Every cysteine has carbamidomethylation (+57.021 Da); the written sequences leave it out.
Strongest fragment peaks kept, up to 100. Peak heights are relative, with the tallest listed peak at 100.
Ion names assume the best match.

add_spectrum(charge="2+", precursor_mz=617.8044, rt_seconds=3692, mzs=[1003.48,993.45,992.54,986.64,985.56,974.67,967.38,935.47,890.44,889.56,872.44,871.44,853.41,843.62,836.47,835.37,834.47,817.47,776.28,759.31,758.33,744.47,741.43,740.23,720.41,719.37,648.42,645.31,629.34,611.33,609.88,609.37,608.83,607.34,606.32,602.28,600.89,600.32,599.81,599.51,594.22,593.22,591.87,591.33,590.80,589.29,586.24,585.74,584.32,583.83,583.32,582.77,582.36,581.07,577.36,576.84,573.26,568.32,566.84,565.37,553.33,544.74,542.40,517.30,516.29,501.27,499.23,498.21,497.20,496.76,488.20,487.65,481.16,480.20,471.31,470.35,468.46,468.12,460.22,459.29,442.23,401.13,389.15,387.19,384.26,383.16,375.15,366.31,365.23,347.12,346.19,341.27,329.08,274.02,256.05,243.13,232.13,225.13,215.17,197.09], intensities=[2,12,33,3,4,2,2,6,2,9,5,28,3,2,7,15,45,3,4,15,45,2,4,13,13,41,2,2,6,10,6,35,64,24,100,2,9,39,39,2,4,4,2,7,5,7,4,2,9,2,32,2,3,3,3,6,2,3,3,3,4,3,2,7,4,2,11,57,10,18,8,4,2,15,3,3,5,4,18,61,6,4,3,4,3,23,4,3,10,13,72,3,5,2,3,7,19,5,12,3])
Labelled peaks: 606.32 (y5); 346.19 (y3); 608.83 (precursor-H2O(2+)); 459.29 (y4); 498.21 (b5-H2O); 758.33 (b7-H2O); 834.47 (y7); 719.37 (y6); 992.54 (y9); 871.44 (b8-H2O); 607.34 (y5 iso1); 383.16 (b4-H2O); 232.13 (y2); 496.76 (y9(2+)); 460.22 (y4 iso1); 835.37 (y7 iso1); 759.31 (b7-H2O iso1); 720.41 (y6 iso1); 993.45 (y9 iso1); 215.17 (a2 or y2-NH3); 499.23 (b5-H2O iso1); 611.33 (b6-H2O); 889.56 (b8); 243.13 (b2); 589.29 (y5-NH3); 629.34 (b6); 442.23 (y4-NH3); 935.47 (y8); 225.13 (b2-H2O); 872.44 (b8-H2O iso1); 985.56 (b9-H2O); 516.29 (b5); 776.28 (b7); 401.13 (b4); 986.64 (b9-H2O iso1); 384.26 (b4-H2O iso1); 1003.48 (b9); 890.44 (b8 iso1)
First choice: ELGTDIM[Oxidation]INGR
Confidence: confident, 99%
Mods: oxidation on M7 | Monoisotopic mass: 1233.6023 Da | Intensity explained: 67% | From protein: Thioredoxin domain-containing protein (AB1Y20_000819, A0AB34K6I6) | Residues: 188-198 | Protein's organism: Prymnesium parvum | Measured neutral mass: 1233.594 Da

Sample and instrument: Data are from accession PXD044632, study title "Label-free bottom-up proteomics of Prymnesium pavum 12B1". Species: Prymnesium parvum. The sample: strain: 12B1; material: lyophilized cell pellet; extract: tryptic peptides (urea/SDS lysate). Enzyme: trypsin. Spectra from Orbitrap Fusion, fragmentation method CID. MS2 resolution: low (0.5 m/z tolerance).